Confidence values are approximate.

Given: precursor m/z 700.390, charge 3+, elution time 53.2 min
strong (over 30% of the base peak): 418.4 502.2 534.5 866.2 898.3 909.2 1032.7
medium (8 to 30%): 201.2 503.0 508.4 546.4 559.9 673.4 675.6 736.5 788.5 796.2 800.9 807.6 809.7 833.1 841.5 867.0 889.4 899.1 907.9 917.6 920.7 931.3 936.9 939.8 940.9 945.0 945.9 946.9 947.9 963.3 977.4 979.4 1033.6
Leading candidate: (itraq8)-IQELEDM(ox)LAK(itraq8)ER, probability 99%
Modified residues: an iTRAQ 8-plex tag on the N-terminus, oxidation on M7 and an iTRAQ 8-plex tag on K10 | Formula: C76[13C]14H155N23[15N]2O29S | Calculated monoisotopic mass: 2098.1554 Da | Bonds covered: 11 of 11 | Order not shown by the fragments: none
Identified fragments: 736.5 [y3], 807.6 [y4], 920.7 [y5], 534.5 [y6^2+], 841.5 [y11^2+], 418.4 [b1], 546.4 [b2], 675.6 [b3], 788.5 [b4], 917.6 [b5], 1032.7 [b6], 898.3 [b10^2+], 963.3 [b11^2+], 673.4 [b9-18^2+], 1033.6 [b6 13C]

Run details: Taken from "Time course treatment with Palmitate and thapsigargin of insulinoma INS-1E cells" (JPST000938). Taxon: Rattus rattus. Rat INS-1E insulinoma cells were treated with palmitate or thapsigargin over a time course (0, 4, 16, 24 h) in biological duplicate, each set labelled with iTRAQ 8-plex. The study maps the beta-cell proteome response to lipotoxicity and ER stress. Conditions of this sample: material: INS-1E insulinoma cells; strain: INS-1E. Enzymatic digestion was performed using trypsin. The measurements used LTQ Orbitrap Velos as the mass spectrometer and CID for fragmentation. Fragments were measured at unit resolution, so match them within 0.5 m/z.